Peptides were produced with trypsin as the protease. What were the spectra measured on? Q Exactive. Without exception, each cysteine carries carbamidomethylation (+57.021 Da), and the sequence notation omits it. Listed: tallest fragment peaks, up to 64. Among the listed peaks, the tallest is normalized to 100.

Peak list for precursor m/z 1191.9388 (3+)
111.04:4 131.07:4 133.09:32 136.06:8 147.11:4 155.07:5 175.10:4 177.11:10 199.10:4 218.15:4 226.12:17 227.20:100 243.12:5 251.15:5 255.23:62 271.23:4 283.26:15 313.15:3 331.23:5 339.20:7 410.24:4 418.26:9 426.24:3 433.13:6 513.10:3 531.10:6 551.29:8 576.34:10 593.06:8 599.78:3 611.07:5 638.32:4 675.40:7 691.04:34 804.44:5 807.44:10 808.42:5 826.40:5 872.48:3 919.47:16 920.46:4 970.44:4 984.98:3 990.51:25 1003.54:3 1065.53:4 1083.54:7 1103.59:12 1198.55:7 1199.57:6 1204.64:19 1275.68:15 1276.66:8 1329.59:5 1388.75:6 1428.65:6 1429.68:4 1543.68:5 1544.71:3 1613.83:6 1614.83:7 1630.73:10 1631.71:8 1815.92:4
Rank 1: HLSNVSSTGSIDMVDSP[+15.9949]QLATLADEVSASLAKQGK via the M+1 peak
How sure: 85%
Modifications: oxidation on P17; Molecular formula: C149H250N42O57S; Intensity explained: 13%; Backbone bonds with an ion: 12 of 34; Measured neutral mass: 3572.795 Da (M+1 peak); Stretches of unproven order: H1-L2, S3-V5, S7-T8, G9-S10, P17-G34
Interpreted peaks:
y1: 147.11
b2: 251.15
b5: 551.29
b6: 638.32
b8: 826.40
b10: 970.44
b11: 1083.54
b12: 1198.55
b12++: 599.78
b13: 1329.59
b14: 1428.65
b15: 1543.68
b16: 1630.73
y9-NH3: 872.48
b11-H2O: 1065.53